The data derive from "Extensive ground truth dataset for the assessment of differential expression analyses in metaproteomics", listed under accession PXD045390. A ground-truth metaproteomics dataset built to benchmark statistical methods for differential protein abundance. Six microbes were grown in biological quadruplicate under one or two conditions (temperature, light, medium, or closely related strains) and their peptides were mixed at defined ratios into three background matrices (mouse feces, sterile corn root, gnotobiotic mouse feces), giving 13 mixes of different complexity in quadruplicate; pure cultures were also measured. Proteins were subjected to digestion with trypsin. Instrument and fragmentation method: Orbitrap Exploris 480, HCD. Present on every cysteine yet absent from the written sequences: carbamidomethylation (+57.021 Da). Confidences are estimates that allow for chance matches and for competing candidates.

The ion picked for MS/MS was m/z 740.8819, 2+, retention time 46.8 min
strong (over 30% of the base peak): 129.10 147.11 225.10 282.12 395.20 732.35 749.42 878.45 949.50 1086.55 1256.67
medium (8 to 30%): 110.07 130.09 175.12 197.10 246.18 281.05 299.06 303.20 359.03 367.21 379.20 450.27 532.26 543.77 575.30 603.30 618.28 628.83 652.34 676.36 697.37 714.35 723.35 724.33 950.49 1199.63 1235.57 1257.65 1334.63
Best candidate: SHGIHAEPTTFGVK, confident
Modified residues: none
Elemental formula: C66H101N19O20
Precursor error: +1.5 ppm
Precursor neutral mass: 1479.749 Da
Stretches of unproven order: P8-T10
Ion assignments: 147.11 y_1, 246.18 y_2, 303.20 y_3, 450.27 y_4, 749.42 y_7, 878.45 y_8, 949.50 y_9, 1086.55 y_10, 543.77 y_10++, 1199.63 y_11, 1256.67 y_12, 628.83 y_12++, 697.37 y_13++, 225.10 b_2, 282.12 b_3, 395.20 b_4, 532.26 b_5, 603.30 b_6, 732.35 b_7, 1235.57 b_12, 618.28 b_12++, 1334.63 b_13, 129.10 y_1-H2O, 130.09 y_1-NH3, 197.10 a_2, 367.21 a_4, 575.30 a_6, 379.20 internal GIHA, 110.07 imm(H)